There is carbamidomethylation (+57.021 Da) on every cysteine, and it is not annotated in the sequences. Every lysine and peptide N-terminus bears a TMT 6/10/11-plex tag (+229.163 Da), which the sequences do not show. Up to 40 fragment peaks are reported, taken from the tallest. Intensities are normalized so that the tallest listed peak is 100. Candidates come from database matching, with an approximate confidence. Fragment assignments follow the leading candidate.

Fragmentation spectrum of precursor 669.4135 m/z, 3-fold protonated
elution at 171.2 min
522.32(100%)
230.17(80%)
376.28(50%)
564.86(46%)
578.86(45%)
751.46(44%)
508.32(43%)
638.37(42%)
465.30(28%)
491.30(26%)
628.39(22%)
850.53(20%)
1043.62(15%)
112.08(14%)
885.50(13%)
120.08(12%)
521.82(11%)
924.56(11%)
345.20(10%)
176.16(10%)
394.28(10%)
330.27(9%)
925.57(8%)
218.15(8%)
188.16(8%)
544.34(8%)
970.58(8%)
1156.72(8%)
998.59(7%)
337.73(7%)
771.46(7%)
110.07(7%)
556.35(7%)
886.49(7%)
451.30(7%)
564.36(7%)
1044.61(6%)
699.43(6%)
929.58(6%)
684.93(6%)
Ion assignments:
376.28: y1 +K
491.30: y2 +D
638.37: y3 +F
751.46: y4 +L
850.53: y5 +V
345.20: b1 +D
929.58: b4 +KLN
465.30: b4 2+
1043.62: b5 +N
522.32: b5 2+
1156.72: b6 +L
578.86: b6 2+
628.39: b7 2+ +V
684.93: b8 2+ +L
120.08: imm F
230.17: tag ion
Suggested sequence: DKLNNLVLFDK
Chance of being right: 99%
Other possibilities: none close
PTMs: only the fixed ones
Explained intensity: 65%
Measured neutral mass: 2005.219 Da
Order not fixed by the main ion series: K2-N4

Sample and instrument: Sample from Mus musculus. Recorded for this sample: strain: C3H/10T1/2; material: cell lysate; extract: 4xS1m aptamer RNA pulldown, RNase A eluate. Protease used: trypsin. Fragmentation by HCD; spectra measured on LTQ Orbitrap Elite.